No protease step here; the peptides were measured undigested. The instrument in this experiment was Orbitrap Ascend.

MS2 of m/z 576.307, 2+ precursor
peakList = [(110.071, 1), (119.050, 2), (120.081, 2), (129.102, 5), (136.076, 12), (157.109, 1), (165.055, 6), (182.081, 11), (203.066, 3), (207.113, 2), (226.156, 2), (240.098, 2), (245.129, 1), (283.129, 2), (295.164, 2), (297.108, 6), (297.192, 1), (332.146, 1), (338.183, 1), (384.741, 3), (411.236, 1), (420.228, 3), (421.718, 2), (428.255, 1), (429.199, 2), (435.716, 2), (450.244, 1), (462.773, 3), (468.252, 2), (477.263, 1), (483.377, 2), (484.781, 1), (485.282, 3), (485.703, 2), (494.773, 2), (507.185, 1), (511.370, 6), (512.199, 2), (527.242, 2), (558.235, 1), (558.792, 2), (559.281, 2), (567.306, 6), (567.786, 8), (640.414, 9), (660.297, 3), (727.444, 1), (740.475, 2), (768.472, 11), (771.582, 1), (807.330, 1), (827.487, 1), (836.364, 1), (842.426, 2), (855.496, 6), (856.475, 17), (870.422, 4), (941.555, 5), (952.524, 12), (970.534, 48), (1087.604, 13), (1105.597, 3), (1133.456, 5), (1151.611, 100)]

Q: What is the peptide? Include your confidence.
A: RKLIEQSDY
How sure: firm, 99%
Competing matches: none

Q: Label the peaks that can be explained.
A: 1151.611 is precursor | 970.534 is b8 | 136.076 is immonium Y | 952.524 is b8-H2O | 182.081 is y1 | 768.472 is b6 | 640.414 is b5 | 567.306 is precursor-H2O(2+) | 855.496 is b7 | 511.370 is b4 | 297.108 is y2 | 384.741 is b6(2+) | 483.377 is a4 | 740.475 is a6 | 512.199 is y4 | 428.255 is b7(2+)

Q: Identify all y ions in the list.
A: y1, y2 and y4.

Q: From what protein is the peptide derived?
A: Kelch-like protein 42 (KLHL42, Q9P2K6), residues 21 to 29.